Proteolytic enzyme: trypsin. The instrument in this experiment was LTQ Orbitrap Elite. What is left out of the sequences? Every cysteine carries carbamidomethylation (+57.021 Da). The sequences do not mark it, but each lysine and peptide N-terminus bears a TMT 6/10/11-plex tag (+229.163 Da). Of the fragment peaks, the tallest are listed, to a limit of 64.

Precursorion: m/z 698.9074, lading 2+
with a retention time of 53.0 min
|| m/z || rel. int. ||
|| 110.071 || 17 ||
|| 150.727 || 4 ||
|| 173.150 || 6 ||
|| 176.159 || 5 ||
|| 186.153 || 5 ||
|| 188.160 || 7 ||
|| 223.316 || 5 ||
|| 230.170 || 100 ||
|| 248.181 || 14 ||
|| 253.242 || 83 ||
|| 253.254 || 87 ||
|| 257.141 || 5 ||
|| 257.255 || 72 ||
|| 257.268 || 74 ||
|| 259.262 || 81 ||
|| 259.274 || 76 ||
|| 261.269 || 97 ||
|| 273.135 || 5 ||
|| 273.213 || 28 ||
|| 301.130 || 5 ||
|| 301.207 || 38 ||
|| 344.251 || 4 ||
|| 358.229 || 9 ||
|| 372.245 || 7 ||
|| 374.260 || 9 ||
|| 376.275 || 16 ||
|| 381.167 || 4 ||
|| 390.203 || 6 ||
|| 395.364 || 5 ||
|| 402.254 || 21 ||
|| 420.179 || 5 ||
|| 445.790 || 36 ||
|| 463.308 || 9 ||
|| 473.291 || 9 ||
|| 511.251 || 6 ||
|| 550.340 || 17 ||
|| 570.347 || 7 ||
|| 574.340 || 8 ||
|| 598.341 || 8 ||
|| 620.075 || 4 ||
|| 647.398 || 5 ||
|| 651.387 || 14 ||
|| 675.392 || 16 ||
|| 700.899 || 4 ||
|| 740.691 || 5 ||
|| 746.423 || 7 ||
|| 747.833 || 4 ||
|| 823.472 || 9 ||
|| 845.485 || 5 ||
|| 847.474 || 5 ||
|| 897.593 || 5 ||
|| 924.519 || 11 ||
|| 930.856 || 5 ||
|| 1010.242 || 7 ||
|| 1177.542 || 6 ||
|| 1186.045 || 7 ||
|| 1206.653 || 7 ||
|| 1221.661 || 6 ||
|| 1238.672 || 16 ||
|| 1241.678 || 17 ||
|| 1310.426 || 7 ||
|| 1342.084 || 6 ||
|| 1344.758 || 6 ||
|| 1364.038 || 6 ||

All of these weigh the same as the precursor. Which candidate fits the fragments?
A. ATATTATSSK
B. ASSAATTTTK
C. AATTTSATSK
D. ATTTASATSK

ATATTATSSK, listed as A.

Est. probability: 0.99
Peaks accounted for:
mz,ion
376.275,y1
463.308,y2
550.340,y3
651.387,y4
823.472,y6
924.519,y7
301.207,b1
402.254,b2
473.291,b3
574.340,b4
675.392,b5
746.423,b6
847.474,b7
273.213,a1
374.260,a2
230.170,cleaved tag